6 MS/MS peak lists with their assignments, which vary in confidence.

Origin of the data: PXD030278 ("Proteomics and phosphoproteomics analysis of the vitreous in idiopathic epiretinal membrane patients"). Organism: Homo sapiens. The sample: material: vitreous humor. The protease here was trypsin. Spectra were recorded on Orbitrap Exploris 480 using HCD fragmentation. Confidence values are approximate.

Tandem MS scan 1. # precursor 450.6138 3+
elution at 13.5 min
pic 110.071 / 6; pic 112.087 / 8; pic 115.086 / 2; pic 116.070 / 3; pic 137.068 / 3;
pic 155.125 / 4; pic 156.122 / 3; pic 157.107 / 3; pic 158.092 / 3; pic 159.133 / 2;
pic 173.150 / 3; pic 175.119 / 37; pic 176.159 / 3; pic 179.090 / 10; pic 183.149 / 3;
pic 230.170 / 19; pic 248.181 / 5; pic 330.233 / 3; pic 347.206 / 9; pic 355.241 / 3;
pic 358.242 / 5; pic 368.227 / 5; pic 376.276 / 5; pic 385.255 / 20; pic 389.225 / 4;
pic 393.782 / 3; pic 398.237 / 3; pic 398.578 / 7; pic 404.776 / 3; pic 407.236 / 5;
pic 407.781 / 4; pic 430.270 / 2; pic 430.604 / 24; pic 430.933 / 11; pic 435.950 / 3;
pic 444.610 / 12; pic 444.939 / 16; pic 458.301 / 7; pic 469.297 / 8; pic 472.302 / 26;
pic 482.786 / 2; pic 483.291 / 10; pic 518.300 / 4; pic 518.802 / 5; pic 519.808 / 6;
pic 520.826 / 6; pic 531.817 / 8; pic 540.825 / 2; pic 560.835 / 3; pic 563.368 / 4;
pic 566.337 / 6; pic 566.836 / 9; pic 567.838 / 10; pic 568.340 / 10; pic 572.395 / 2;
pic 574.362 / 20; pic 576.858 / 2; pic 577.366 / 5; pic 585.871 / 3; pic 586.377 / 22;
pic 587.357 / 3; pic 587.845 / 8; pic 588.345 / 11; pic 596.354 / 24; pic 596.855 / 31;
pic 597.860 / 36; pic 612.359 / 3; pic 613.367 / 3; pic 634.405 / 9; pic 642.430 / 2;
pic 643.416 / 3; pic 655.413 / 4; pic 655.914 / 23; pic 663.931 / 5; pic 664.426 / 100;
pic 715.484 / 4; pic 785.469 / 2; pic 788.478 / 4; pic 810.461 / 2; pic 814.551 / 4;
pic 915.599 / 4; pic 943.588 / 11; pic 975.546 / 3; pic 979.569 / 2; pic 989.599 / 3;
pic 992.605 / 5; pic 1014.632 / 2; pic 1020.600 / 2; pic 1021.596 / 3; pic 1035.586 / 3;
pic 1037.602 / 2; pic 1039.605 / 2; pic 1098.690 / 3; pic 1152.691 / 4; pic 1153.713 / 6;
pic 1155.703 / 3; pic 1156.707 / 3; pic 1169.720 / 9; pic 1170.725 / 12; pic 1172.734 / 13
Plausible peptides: no peptide assigned
Observed mass: 1348.820 Da

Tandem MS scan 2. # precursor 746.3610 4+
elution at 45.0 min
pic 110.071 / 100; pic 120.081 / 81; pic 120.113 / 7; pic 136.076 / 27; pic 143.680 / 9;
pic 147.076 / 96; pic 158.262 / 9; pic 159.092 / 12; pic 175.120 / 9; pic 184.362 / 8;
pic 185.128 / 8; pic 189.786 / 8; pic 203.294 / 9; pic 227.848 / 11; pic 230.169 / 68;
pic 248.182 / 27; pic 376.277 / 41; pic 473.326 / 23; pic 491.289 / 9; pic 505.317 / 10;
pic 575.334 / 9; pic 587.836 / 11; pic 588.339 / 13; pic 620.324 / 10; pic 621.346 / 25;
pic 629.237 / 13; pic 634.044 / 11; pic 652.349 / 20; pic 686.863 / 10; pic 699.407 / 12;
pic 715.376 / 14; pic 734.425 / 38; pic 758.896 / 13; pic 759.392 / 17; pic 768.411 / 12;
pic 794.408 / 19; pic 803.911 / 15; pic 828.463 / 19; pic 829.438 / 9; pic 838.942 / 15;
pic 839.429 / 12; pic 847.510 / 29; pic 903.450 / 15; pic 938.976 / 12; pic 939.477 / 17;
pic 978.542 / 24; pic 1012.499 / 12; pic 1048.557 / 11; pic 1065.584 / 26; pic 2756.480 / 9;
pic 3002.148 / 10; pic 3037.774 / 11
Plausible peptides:
  (tmt)-DLYILMSHTSGSAAEAFAHTM(ox)QDLQ - 80%
  (tmt)-DLYILMSHTSGSAAEAFAH(ox)TMQDLQ - 5%
Too few site-determining ions to place the modification firmly.
Observed mass: 2981.415 Da
Peak identities (first sequence): 147.076 = y1; 621.346 = b3; 734.425 = b4; 847.510 = b5; 978.542 = b6; 1065.584 = b7; 652.349 = b9^2; 838.942 = b14^2; 903.450 = b15^2; 938.976 = b16^2; 1012.499 = b17^2; 686.863 = b10-H2O^2; 715.376 = b11-H2O^2; 758.896 = b12-H2O^2; 794.408 = b13-H2O^2; 110.071 = immonium H; 120.081 = immonium F; 136.076 = immonium Y; 230.169 = intact tag; 759.392 = b12-H2O^2 iso1; 939.477 = b16^2 iso1

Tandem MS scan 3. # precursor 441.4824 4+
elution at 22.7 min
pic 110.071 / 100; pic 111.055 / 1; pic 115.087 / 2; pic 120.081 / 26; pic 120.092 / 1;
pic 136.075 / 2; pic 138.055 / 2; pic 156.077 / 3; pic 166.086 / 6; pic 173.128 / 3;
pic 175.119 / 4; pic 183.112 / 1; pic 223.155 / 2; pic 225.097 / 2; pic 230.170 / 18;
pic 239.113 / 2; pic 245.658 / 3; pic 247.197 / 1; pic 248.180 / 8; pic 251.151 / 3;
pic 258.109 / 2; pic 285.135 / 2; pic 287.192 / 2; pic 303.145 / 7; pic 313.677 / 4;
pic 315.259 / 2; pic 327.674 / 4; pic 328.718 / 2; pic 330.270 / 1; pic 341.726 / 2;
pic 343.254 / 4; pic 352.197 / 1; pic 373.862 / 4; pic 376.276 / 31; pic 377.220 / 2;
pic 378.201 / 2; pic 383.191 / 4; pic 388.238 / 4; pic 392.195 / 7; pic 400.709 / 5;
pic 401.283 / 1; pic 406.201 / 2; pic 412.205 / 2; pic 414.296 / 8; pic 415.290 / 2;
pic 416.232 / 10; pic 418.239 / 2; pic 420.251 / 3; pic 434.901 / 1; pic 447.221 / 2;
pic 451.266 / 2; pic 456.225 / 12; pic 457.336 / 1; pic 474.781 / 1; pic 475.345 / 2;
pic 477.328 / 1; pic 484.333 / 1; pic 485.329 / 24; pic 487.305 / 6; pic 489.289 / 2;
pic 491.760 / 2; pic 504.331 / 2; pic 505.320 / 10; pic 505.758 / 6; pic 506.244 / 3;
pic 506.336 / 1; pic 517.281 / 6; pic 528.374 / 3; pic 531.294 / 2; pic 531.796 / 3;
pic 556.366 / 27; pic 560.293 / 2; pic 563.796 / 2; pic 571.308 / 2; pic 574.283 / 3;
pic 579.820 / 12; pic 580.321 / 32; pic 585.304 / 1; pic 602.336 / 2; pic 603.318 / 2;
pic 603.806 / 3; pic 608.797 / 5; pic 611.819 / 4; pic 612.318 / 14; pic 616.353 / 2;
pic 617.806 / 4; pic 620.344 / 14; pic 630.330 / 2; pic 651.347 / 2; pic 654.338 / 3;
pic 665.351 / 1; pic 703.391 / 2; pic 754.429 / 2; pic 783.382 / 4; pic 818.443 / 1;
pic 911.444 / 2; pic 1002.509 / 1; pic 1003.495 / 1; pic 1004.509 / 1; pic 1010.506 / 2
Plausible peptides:
  (tmt)-GETHEQVHSILHF - 99%
Elemental formula: C76[13C]4H120N21[15N]O23 | Observed mass: 1761.900 Da
Peak identities: 166.086 = y1; 303.145 = y2; 616.353 = y5; 287.192 = b1; 416.232 = b2; 517.281 = b3; 654.338 = b4; 327.674 = b4^2; 783.382 = b5; 392.195 = b5^2; 911.444 = b6; 456.225 = b6^2; 1010.506 = b7; 505.758 = b7^2; 574.283 = b8^2; 383.191 = b8^3; 617.806 = b9^2; 412.205 = b9^3; 285.135 = y2-H2O; 447.221 = b6-H2O^2; 608.797 = b9-H2O^2; 665.351 = b10-H2O^2; 388.238 = a2; 489.289 = a3; 223.155 = int(LH-CO); 225.097 = int(HS); 239.113 = int(TH); 251.151 = int(LH); 258.109 = int(EQ); 451.266 = int(HSIL); 110.071 = immonium H; 120.081 = immonium F; 230.170 = intact tag

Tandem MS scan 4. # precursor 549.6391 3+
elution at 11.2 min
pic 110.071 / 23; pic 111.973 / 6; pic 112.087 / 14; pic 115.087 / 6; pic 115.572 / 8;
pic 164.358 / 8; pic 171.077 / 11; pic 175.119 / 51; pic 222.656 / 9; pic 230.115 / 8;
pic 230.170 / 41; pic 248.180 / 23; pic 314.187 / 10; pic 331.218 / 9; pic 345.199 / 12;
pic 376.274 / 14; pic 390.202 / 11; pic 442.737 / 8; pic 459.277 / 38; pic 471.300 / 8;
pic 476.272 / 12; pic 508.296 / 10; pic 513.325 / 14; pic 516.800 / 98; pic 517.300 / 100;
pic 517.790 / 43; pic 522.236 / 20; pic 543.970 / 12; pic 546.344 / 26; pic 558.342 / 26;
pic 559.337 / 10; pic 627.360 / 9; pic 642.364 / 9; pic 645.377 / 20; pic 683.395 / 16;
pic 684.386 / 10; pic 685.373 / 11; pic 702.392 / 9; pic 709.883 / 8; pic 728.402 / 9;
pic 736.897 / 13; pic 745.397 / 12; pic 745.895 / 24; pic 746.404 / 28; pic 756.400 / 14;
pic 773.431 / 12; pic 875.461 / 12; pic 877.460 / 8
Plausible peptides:
  (tmt)-TQVSTQAEQ(deam)LRR - 95%
Elemental formula: C65[13C]4H120N21[15N]O24 | Observed mass: 1645.895 Da
Peak identities: 175.119 = y1; 222.656 = y3^2; 702.392 = y5; 773.431 = y6; 331.218 = b1; 459.277 = b2; 558.342 = b3; 645.377 = b4; 736.897 = b11^2; 756.400 = y6-NH3; 442.737 = y7-NH3^2; 112.087 = immonium R-NH3; 230.170 = intact tag

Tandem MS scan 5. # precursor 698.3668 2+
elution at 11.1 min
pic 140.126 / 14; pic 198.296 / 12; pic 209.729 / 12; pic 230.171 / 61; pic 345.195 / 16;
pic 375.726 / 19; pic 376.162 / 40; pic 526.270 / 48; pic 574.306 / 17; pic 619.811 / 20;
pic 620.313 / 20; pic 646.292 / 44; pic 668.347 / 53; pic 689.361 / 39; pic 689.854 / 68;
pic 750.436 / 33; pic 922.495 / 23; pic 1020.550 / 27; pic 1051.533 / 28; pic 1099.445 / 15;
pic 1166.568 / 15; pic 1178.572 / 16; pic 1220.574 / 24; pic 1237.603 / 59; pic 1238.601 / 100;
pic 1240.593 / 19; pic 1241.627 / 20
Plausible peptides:
  (tmt)-DEGDK(tmt)W(diox)R - 90%
Elemental formula: C54[13C]8H96N14[15N]2O20 | Observed mass: 1394.719 Da
Peak identities: 750.436 = y3; 922.495 = y5; 1051.533 = y6; 526.270 = y6^2; 345.195 = b1; 646.292 = b4; 376.162 = y2-NH3; 689.361 = precursor-H2O^2; 689.854 = precursor-NH3^2; 230.171 = intact tag

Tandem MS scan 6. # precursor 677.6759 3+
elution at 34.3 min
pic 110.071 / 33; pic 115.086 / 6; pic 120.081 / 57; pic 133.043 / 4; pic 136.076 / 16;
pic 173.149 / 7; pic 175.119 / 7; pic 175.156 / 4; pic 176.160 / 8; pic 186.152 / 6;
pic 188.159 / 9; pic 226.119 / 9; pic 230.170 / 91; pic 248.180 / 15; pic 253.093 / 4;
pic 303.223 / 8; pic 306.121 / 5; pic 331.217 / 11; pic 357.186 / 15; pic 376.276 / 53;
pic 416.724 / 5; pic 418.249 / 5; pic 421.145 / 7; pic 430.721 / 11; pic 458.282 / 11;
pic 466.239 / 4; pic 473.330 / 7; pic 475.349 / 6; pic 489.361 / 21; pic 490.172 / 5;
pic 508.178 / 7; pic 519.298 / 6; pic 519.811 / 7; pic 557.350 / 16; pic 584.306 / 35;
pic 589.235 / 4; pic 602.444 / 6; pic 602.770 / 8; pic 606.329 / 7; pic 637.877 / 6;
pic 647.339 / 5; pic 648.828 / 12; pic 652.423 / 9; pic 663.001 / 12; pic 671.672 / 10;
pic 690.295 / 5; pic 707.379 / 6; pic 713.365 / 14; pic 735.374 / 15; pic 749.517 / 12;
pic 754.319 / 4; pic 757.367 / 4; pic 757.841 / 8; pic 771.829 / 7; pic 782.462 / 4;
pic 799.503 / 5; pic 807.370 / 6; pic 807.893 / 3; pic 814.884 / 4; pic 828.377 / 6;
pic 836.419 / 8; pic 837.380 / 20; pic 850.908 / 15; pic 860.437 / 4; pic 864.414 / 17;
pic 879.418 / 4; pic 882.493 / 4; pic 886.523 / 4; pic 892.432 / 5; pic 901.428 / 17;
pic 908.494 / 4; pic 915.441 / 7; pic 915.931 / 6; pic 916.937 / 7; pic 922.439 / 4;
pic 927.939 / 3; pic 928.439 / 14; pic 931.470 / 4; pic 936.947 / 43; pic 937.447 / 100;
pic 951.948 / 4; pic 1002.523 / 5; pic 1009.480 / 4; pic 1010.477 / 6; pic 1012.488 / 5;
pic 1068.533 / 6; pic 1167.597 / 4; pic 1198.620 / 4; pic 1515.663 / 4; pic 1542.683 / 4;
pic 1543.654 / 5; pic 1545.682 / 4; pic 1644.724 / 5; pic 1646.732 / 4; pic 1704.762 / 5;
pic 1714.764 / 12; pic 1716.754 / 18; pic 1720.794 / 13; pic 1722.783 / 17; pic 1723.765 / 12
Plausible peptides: unassigned
Observed mass: 2030.006 Da